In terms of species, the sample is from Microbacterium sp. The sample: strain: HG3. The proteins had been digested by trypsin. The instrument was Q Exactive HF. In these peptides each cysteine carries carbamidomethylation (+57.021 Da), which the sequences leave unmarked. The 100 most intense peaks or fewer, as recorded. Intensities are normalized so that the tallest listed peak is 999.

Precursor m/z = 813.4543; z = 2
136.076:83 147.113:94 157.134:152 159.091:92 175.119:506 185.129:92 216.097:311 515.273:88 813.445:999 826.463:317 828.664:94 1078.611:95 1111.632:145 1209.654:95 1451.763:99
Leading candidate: TNLAMLRPTIPGWR [90%]
Modifications: none
Theoretical neutral mass: 1624.8872 Da
Precursor error: +4.2 ppm
Matched intensity: 61%
Bond coverage: 4 of 13
Neutral mass: 1624.894 Da
Residues whose order the peaks leave open: T1-N2, L3-R7, P8-I10, P11-W13
Fragment assignments:
mz,ion
175.119,y(1)
826.463,y(7)
216.097,b(2)
157.134,internal-LA-28
1111.632,b(10)
1451.763,b(13)
1078.611,y(9)-17
1209.654,y(10)-17
159.091,imm W
185.129,internal-LA
515.273,y(4)